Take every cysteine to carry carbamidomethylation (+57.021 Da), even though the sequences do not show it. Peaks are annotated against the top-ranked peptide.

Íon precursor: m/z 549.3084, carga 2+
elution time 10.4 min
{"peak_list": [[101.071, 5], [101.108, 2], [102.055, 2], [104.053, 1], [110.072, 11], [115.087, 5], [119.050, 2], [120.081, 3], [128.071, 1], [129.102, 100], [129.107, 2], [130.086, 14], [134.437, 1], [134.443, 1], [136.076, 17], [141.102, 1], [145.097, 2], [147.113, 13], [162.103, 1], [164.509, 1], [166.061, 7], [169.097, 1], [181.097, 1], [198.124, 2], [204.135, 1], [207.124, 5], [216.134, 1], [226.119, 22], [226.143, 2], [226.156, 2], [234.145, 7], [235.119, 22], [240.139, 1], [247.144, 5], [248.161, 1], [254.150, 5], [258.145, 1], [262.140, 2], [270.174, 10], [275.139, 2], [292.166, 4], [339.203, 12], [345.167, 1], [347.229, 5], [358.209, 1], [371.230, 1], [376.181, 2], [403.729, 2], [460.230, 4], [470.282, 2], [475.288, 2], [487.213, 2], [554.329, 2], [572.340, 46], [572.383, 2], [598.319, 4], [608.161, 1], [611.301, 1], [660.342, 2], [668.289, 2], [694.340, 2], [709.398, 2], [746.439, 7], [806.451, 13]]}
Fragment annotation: imm(Q) at 101.071, imm(K) at 101.108, imm(H) at 110.072, y1-H2O at 129.102, y1-NH3 at 130.086, imm(Y) at 136.076, y1 at 147.113, y2-H2O at 216.134, y2 at 234.145, b2-NH3 at 275.139, b2 at 292.166, internal PQI at 339.203, y3 at 347.229, y7(2+) at 403.729, internal PHPQ at 460.230, y4 at 475.288, y5-H2O at 554.329, y5 at 572.340, internal PHPQIS at 660.342, y6 at 709.398, y7 at 806.451
Shortlist:
1. YKPHPQISK [0.99]
PTMs: none; Precursor mass error: -0.6 ppm; Bond coverage: 7 of 8; Source protein: Phosphatidylinositol-3-phosphatase SAC1 (Sacm1l, Q9EP69); Position in protein: 272-280; Organism: Mus musculus; Order not shown by the fragments: Y1-K2

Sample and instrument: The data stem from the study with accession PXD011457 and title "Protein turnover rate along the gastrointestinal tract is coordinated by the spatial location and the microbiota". The origin of the sample is Mus musculus. Experimental condition: fraction: SAX fraction pH 11. The protease here was trypsin. Ions fragmented via HCD.